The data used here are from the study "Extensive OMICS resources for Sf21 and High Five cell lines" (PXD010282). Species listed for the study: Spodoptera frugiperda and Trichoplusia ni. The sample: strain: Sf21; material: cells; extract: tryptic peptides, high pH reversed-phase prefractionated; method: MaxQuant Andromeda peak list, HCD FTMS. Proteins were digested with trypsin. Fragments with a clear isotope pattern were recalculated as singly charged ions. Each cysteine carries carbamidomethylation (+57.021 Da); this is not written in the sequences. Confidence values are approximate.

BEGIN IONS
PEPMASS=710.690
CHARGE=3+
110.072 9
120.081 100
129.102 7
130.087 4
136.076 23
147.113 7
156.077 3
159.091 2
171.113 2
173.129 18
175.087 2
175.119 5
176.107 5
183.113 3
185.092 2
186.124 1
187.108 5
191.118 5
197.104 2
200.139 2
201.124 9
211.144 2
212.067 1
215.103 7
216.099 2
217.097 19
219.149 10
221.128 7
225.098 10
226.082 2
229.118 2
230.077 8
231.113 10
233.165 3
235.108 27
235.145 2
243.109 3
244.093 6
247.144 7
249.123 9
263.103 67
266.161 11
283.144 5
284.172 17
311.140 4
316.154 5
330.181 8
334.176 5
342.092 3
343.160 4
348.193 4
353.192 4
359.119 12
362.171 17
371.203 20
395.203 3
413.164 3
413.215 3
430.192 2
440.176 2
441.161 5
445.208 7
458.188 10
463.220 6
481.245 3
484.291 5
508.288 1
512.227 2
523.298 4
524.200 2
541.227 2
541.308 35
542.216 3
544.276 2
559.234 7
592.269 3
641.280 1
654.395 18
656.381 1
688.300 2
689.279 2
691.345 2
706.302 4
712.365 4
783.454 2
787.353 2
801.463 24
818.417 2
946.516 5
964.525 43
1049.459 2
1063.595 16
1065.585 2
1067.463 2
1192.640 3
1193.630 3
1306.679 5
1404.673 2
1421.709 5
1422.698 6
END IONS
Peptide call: FDVFTVDNEVYFIGLSHK (98%)
Chemical formula: C101H144N22O29
Theoretical neutral mass: 2129.0470 Da
Matched intensity: 85%
Organism: Spodoptera frugiperda
Ion assignments: y1+ at 147.113, y2+ at 284.172, y3+ at 371.203, y4+ at 484.291, y5+ at 541.308, y6+ at 654.395, y7+ at 801.463, y8+ at 964.525, y9+ at 1063.595, y10+ at 1192.640, y11+ at 1306.679, y12+ at 1421.709, b2+ at 263.103, b3+ at 362.171, b9+ at 1067.463, y1-H2O+ at 129.102, y1-NH3+ at 130.087, y2-H2O+ at 266.161, y3-H2O+ at 353.192, y5-H2O+ at 523.298, y7-H2O+ at 783.454, y8-H2O+ at 946.516, y12-NH3+ at 1404.673, b6-H2O+ at 691.345, b9-H2O+ at 1049.459, a2+ at 235.108, a3+ at 334.176, internal IG at 171.113, internal TV-CO at 173.129, internal TV-H2O at 183.113, internal DV-CO at 187.108, internal SH-CO at 197.104, internal TV at 201.124, internal DV at 215.103, internal NE-CO at 216.099, internal VF-CO at 219.149, internal FT-CO at 221.128, internal SH at 225.098, internal NE-H2O at 226.082, internal EV at 229.118, internal DN at 230.077, internal FT-H2O at 231.113, internal NE at 244.093, internal VF at 247.144, internal FT at 249.123, internal YF-CO at 283.144, internal YF at 311.140, internal TVD at 316.154, internal VFT-H2O at 330.181, internal NEV at 343.160, internal VFT at 348.193, internal DNE at 359.119, internal GLSH at 395.203, internal TVDN at 430.192, internal VDNE at 458.188, internal DVFT at 463.220, internal YFIG at 481.245, H immonium at 110.072, F immonium at 120.081, Y immonium at 136.076, y10+ isotope at 1193.630, y12+ isotope at 1422.698